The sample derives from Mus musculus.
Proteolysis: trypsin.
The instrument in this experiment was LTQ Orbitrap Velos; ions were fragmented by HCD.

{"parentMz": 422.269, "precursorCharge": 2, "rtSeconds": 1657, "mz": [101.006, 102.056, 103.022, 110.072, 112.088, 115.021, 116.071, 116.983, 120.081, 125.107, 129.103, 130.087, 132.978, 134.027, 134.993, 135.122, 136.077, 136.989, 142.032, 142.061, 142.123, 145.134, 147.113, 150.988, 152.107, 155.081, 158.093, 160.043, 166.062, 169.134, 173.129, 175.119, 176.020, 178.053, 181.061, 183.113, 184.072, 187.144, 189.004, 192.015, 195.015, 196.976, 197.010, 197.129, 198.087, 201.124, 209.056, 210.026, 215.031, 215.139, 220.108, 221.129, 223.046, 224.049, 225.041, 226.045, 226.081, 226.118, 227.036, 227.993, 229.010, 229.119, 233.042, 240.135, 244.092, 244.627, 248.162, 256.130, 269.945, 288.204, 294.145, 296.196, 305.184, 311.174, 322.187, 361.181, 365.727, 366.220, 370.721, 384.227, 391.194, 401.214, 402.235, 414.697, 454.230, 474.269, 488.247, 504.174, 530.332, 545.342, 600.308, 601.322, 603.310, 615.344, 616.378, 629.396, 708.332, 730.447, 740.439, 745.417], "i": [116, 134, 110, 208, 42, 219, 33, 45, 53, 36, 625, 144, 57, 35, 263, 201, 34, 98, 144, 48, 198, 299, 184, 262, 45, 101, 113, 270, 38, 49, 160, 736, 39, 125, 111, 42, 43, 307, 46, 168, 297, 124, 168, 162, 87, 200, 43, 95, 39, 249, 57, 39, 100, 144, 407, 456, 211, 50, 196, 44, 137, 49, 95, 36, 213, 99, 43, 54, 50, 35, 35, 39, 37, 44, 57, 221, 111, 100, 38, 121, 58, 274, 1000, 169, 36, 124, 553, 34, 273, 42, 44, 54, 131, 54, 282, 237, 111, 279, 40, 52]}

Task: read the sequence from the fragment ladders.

Precursor m/z = 422.269, charge = 2+, neutral mass = 842.523 Da.

Stepping through the y ions from the C-terminus, beginning from water plus a proton (19.018):
y1 147.113: +128.095 = K
y2 248.162: +101.049 = T
y3 305.184: +57.022 = G
y4 402.235: +97.051 = P
y5 530.332: +128.097 = K
y6 629.396: +99.064 = V
y7 730.447: +101.051 = T
From the last y ion to the whole peptide (MH+): 113.08 = L/I

The peptide that matches is LTVKPGTK, with a calculated mass of 842.523 Da. Telling L from I takes more than these masses.

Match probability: 0.99
Fragment matches: 129.103 (y1-H2O); 130.087 (y1-NH3); 147.113 (y1); 187.144 (a2); 197.129 (b2-H2O); 215.139 (b2); 248.162 (y2); 256.130 (int. PGT); 296.196 (b3-H2O); 305.184 (y3); 365.727 (y7(2+)); 384.227 (y4-H2O); 402.235 (y4); 530.332 (y5); 629.396 (y6); 730.447 (y7)